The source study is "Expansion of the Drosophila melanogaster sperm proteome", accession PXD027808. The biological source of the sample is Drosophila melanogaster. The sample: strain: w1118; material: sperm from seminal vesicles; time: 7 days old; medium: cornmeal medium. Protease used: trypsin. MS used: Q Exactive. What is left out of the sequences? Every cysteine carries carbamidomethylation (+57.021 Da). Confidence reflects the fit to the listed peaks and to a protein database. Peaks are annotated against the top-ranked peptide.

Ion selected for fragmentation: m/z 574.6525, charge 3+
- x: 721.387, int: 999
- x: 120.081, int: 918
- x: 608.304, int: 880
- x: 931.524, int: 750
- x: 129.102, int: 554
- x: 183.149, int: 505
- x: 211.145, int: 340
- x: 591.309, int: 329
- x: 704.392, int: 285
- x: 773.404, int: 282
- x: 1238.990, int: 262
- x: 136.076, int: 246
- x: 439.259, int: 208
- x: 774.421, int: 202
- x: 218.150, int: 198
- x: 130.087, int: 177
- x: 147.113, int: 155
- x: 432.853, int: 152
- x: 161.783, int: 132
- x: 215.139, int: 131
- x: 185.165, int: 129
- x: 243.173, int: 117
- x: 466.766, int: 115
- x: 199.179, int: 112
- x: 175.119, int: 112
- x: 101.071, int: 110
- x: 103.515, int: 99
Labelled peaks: 721.39 is y6 | 120.08 is F immonium | 608.30 is y5 | 931.52 is y8 | 129.10 is y1-H2O | 211.15 is b2-NH3 | 591.31 is b5 | 704.39 is b6 | 218.15 is y2 | 130.09 is y1-NH3 | 147.11 is y1 | 101.07 is Q immonium
Top candidate: KVESFLSPLIDQFAK 99%
Modified residues: none
Elemental formula: C81H128N18O23
Monoisotopic mass: 1720.9400 Da
Intensity explained: 67%
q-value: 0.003
Observed mass: 1720.936 Da
Residues the ladder does not order: K1-F5, P8-L9, D11-F13